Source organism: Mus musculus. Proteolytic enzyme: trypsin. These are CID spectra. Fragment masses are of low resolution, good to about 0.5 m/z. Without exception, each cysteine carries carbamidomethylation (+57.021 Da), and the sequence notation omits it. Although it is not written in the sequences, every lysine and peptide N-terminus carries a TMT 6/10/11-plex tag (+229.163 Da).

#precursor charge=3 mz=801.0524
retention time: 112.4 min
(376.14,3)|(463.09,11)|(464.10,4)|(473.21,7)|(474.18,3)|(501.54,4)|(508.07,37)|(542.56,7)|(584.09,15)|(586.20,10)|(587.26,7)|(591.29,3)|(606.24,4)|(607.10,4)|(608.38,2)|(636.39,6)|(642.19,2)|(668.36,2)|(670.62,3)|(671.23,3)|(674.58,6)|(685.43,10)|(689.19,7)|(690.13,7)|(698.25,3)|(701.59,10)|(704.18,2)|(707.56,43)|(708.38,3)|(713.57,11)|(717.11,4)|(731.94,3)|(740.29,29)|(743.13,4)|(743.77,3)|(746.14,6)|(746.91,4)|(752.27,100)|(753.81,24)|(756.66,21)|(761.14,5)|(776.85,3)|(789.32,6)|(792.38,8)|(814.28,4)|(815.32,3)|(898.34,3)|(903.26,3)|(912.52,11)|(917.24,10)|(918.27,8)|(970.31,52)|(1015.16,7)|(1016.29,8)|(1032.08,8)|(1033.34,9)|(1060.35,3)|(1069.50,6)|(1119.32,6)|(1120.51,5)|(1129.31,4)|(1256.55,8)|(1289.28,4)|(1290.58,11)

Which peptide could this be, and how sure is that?
#1 DDQEWESTS[+79.9663]PPKPTVF (95%)

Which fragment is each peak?
463.09 [y4]; 464.10 [y4 isotope]; 508.07 [y7++]; 591.29 [y8++]; 717.11 [b4]; 903.26 [b5]; 917.24 [y6]; 970.31 [b12++]; 1015.16 [b6-NH3]; 1032.08 [b6]; 1069.50 [b15-H3PO4++]; 1119.32 [b7]; 1120.51 [b7 isotope]; 1289.28 [b9-H3PO4]

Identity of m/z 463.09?
m/z 463.09 is due to y4, that is, the last 4 residues (PTVF), charge 1+.

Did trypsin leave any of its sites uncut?
Missed sites: 0.